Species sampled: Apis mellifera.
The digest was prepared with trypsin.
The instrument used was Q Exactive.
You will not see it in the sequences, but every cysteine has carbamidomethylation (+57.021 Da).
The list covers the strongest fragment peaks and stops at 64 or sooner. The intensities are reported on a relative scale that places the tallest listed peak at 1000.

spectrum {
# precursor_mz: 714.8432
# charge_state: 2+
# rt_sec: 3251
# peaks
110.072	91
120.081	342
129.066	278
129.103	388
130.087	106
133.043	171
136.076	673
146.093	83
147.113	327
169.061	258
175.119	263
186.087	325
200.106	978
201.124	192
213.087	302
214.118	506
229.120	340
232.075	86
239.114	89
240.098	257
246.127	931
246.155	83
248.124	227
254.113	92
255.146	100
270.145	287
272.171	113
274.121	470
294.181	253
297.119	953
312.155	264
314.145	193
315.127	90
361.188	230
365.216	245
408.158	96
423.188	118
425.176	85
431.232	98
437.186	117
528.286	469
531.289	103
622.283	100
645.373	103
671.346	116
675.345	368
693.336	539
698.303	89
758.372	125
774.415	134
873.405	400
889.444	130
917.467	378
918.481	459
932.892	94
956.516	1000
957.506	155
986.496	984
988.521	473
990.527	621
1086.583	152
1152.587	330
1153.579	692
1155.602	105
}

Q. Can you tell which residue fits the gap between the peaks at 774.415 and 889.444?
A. The spacing comes out at 115.029. That corresponds to aspartate (D), residue mass 115.027.

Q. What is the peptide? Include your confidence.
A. EGQQPDVFYAFK (confidence 0.99)

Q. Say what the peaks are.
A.
  120.081 F immonium
  129.103 y1-H2O
  130.087 y1-NH3
  136.076 Y immonium
  147.113 y1
  169.061 b2-H2O
  294.181 y2
  297.119 b3-H2O
  312.155 int PDV
  314.145 int GQQ
  315.127 b3
  365.216 y3
  425.176 b4-H2O
  528.286 y4
  622.283 int PDVFY
  675.345 y5
  774.415 y6
  889.444 y7
  986.496 y8

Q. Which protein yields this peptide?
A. alanine transaminase (409196, A0A7M7GL01), residues 478 to 489.